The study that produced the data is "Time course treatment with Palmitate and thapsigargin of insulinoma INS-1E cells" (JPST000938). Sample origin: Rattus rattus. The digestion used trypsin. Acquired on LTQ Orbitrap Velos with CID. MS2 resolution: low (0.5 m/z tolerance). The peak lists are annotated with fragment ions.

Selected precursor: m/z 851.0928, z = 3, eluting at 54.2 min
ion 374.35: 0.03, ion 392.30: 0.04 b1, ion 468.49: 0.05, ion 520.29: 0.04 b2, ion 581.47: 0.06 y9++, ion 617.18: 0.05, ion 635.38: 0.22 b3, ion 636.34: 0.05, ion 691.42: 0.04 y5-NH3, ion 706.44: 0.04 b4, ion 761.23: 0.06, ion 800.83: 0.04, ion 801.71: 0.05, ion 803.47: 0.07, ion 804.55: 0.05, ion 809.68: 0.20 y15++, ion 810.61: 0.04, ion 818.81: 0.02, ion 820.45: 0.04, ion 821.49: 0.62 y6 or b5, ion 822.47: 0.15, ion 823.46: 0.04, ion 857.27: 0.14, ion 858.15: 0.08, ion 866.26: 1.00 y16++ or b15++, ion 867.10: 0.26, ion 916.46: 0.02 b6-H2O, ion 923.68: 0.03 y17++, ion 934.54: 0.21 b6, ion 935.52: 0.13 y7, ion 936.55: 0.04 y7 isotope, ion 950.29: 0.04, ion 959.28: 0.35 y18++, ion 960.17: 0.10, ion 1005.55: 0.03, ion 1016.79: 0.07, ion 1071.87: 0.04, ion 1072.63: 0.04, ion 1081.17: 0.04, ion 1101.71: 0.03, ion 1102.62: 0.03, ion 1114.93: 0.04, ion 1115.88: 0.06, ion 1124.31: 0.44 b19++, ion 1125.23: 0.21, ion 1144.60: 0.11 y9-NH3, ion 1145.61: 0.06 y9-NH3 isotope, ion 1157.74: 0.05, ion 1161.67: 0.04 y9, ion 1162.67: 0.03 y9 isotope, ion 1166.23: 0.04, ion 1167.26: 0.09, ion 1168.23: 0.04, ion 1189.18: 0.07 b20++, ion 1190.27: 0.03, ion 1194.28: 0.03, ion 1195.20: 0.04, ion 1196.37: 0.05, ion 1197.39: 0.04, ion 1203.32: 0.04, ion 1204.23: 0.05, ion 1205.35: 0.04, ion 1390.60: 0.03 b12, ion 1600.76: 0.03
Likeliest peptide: (itraq8)-SQDADLPGSSGAPENLTFRER
Reliability: confident
Precursor error: -2.0 ppm
Precursor neutral mass: 2550.257 Da
Residues the ladder does not order: D5-L6, P7-A12, P13-E14, N15-R19